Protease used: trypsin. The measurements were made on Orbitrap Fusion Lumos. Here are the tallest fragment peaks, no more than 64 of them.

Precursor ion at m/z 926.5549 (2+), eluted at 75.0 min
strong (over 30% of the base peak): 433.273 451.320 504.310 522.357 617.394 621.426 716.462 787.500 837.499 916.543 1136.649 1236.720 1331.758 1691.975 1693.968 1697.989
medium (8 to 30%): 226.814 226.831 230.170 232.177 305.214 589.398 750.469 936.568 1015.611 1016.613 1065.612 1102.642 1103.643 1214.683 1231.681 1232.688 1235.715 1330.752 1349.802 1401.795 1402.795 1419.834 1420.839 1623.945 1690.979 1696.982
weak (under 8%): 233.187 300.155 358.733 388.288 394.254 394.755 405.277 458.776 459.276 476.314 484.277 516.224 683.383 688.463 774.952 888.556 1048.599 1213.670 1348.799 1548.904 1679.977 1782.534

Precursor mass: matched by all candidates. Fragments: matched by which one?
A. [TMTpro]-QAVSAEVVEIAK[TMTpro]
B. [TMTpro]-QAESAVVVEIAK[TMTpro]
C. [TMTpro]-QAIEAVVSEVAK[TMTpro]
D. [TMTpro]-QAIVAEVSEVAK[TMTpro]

Candidate D: [TMTpro]-QAIVAEVSEVAK[TMTpro]. Series b and y, matched ions: 8 for A, 8 for B, 18 for C and 22 for D.

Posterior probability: 99%
Identified fragments: int(VAE) = 300.155; intact tag = 305.214; a1 = 405.277; b1 = 433.273; y1 = 451.320; a2 = 476.314; b2 = 504.310; y2 = 522.357; a3 = 589.398; b3 = 617.394; y3 = 621.426; a4 = 688.463; b4 = 716.462; y4 = 750.469; b5 = 787.500; y5 = 837.499; b6 = 916.543; y6 = 936.568; b7 = 1015.611; b7 M+1 = 1016.613; y7 = 1065.612; b8 = 1102.642; b8 M+1 = 1103.643; y8 = 1136.649; b9-H2O = 1213.670; b9 = 1231.681; b9 M+1 = 1232.688; y9 = 1235.715; b10 = 1330.752; y10 = 1348.799; b11 = 1401.795; y11 = 1419.834